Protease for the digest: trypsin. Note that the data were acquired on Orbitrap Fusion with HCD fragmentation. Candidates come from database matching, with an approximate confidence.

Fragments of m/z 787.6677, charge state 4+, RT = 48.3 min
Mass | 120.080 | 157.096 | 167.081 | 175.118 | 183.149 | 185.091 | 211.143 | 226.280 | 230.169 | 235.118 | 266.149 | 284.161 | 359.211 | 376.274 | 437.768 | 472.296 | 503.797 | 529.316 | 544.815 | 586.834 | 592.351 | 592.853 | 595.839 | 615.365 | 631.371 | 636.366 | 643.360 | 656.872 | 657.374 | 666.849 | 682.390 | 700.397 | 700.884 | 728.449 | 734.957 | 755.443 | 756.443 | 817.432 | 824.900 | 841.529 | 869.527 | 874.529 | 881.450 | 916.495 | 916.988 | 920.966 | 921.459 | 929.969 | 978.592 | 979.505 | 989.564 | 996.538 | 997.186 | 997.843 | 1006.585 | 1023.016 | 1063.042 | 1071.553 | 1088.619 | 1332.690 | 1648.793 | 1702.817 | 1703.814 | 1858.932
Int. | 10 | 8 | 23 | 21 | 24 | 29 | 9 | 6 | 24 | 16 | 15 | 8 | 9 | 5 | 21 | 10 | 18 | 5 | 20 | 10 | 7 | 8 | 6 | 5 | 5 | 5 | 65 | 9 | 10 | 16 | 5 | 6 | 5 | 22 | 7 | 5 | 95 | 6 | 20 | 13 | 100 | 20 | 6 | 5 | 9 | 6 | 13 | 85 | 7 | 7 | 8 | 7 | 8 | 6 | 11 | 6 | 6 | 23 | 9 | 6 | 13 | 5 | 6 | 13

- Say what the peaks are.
  int(PS-28) at 157.096; int(PS-18) at 167.081; y1 at 175.118; int(PI-28) at 183.149; int(PS) at 185.091; int(PI) at 211.143; whole tag at 230.169; int(HP) at 235.118; int(PSV-18) at 266.149; int(PSV) at 284.161; b1 at 359.211; y5(2+) at 437.768; b2 at 472.296; b7(2+) at 503.797; b3 at 529.316; y7(2+) at 544.815; b9-18(2+) at 586.834; b9(2+) at 595.839; a4 at 615.365; b10-18(2+) at 636.366; b4 at 643.360; y9(2+) at 666.849; a5 at 728.449; b5 at 756.443; y12(2+) at 824.900; a6 at 841.529; b6 at 869.527; y5 at 874.529; y13(2+) at 881.450; y14-18(2+) at 920.966; y14-17(2+) at 921.459; y14(2+) at 929.969; a7 at 978.592; y15(2+) at 979.505; y6 at 989.564; b7 at 1006.585; y16(2+) at 1023.016; y17(2+) at 1071.553; y7 at 1088.619; y9 at 1332.690; y12 at 1648.793; y14 at 1858.932

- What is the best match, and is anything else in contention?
  (tmt)-EIGNLLHPSVPISNDEDVDNK(tmt)VER, very likely, 90%

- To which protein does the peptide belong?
  Serine--tRNA ligase, cytoplasmic (SARS1, P49591), residues 134 to 157.

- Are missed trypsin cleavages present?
  Yes: after K21 (1 in all).

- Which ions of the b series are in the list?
  b1, b2, b3, b4, b5, b6, b7 and b9.

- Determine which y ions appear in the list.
  y1, y5, y6, y7, y9, y12, y13, y14, y15, y16 and y17.